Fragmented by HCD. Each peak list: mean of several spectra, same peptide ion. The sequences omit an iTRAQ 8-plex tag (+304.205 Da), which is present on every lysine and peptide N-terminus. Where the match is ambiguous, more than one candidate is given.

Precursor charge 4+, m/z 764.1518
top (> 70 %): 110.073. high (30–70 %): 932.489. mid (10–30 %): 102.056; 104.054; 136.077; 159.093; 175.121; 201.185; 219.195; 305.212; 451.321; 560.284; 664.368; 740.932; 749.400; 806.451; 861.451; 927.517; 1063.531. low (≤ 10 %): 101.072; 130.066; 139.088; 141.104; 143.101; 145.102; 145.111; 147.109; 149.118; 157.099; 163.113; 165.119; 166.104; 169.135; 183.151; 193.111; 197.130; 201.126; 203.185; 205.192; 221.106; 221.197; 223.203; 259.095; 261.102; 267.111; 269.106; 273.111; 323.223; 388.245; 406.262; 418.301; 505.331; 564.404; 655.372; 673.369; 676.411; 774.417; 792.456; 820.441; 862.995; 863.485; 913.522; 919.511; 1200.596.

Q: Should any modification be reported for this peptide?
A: No modification to report.

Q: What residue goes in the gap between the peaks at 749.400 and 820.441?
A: Gap of 71.041 observed, consistent with residue mass 71.037 for alanine (A).

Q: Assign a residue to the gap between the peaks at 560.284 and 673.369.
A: Between the peaks lies a gap of 113.085, matching leucine or isoleucine (L/I), for which the residue mass is 113.084.

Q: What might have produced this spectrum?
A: TVEDAVKEMLEHMASTLAQGER, probability 99%

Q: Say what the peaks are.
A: 110.073 -> immonium H | 932.489 -> y9 | 861.451 -> y8 | 927.517 -> b11^2 | 1063.531 -> y10 | 175.121 -> y1 | 740.932 -> b8^2 | 104.054 -> immonium M | 806.451 -> b9^2 | 664.368 -> b12^3 | 305.212 -> cleaved tag | 749.400 -> b4 | 102.056 -> immonium E | 560.284 -> y5 | 820.441 -> b5 | 774.417 -> y7 | 101.072 -> immonium Q | 863.485 -> b10^2 isotope | 673.369 -> y6 | 406.262 -> b1 | 862.995 -> b10^2 | 676.411 -> b7^2 | 919.511 -> b6 | 1200.596 -> y11 | 505.331 -> b2 | 269.106 -> int. HM | 267.111 -> int. EH | 792.456 -> a5

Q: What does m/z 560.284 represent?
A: The peak at m/z 560.284 is y5: the last 5 residues (AQGER), charge 1+.

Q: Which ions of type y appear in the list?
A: y1, y5, y6, y7, y8, y9, y10 and y11.

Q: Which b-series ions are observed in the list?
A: b1, b2, b4, b5, b6, b7, b8, b9, b10, b11 and b12.